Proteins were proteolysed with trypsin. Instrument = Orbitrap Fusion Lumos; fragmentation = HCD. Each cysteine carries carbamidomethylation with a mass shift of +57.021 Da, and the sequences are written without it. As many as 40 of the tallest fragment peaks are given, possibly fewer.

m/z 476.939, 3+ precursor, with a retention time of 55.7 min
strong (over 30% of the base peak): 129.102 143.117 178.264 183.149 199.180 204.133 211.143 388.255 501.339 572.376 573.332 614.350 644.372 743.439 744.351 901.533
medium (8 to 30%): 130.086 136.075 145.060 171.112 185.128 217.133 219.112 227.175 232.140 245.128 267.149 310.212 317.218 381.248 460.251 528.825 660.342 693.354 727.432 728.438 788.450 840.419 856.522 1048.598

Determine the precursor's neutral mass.
The neutral mass is 1427.795 Da, from (m/z − 1.00728) × 3.

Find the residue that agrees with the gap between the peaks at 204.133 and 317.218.
The spacing comes out at 113.085. That corresponds to leucine or isoleucine (L/I), residue mass 113.084.

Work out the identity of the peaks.
* 204.13 = y2 +GK
* 317.22 = y3 +I
* 388.26 = y4 +A
* 501.34 = y5 +L
* 572.38 = y6 +A
* 528.83 = y10^2+
* 744.35 = b7
* 129.10 = y1-H2O
* 130.09 = y1-NH3
* 145.06 = a2

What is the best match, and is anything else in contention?
DGSLKDQLALAIGK (99%)

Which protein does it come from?
Elongation factor Ts, mitochondrial (TSFM, A0A2I3LG40, Papio anubis), residues 236 to 249.

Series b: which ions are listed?
b7.

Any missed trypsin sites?
After K5; 1 in total.